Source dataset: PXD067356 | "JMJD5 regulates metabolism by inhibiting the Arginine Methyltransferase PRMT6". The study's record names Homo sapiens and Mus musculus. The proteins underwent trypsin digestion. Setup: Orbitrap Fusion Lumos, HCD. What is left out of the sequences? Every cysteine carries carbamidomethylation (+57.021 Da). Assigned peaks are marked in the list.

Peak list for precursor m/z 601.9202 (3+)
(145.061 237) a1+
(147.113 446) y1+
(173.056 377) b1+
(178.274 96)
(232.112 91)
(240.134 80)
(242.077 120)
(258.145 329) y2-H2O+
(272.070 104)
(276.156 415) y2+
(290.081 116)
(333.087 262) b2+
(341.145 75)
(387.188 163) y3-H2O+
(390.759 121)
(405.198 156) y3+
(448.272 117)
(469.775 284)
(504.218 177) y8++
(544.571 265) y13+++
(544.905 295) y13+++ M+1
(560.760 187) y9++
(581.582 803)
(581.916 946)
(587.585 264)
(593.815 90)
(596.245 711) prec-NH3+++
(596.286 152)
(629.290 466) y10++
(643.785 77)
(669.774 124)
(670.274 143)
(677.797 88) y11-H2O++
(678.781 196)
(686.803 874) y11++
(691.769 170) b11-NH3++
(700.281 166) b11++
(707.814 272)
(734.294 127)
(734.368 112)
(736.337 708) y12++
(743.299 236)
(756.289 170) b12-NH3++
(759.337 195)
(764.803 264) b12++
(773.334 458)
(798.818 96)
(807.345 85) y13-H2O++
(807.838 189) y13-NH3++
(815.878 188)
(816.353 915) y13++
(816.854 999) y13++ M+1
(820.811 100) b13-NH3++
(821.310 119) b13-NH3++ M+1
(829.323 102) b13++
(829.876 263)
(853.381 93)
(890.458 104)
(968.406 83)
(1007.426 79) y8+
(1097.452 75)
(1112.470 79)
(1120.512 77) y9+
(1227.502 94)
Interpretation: (+43.01)-ECVDHLSRDEDEEK
Conf.: 90%
Monoisotopic mass: 1802.7377 Da
Residues whose order the peaks leave open: S7-D11